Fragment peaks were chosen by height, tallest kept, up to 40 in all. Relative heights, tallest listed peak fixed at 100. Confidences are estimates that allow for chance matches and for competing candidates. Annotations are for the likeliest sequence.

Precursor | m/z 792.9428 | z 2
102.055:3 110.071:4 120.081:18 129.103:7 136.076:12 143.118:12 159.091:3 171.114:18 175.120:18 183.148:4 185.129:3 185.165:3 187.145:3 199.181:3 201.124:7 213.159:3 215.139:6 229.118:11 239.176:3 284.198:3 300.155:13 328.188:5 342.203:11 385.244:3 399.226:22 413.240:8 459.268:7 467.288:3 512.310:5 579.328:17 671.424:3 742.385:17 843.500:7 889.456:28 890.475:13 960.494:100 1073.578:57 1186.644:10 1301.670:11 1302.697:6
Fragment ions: 175.120 [y1]; 579.328 [y5]; 742.385 [y6]; 889.456 [y7]; 960.494 [y8]; 1073.578 [y9]; 171.114 [b2]; 284.198 [b3]; 399.226 [b4]; 512.310 [b5]; 843.500 [b8]; 143.118 [a2]; 185.129 [internal AL]; 201.124 [internal TV]; 229.118 [internal LD]; 300.155 [internal ALD]; 342.203 [internal LDL]; 413.240 [internal ALDL]; 120.081 [immonium F]; 136.076 [immonium Y]
Peptide call: VALDLIAFYGTVFR
P(correct): 99%
Other contenders: none in contention
Modifications: none
Chemical formula: C77H117N17O19
Precursor error: -0.1 ppm
Explained intensity: 79%
Cleavages seen: 9 of 13
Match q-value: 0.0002
Source protein: Ribose-phosphate pyrophosphokinase, putative (Tb05.27M3.210, Q57Z76)
Location: 222-235
Measured neutral mass: 1583.871 Da

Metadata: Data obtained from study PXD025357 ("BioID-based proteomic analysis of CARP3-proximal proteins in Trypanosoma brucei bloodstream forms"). The material is from Trypanosoma brucei. Sample details: material: cells; time: bloodstream form. The digestion used trypsin. The data come from Q Exactive. Fragment peaks have been charge-reduced to 1+ wherever their charge could be determined.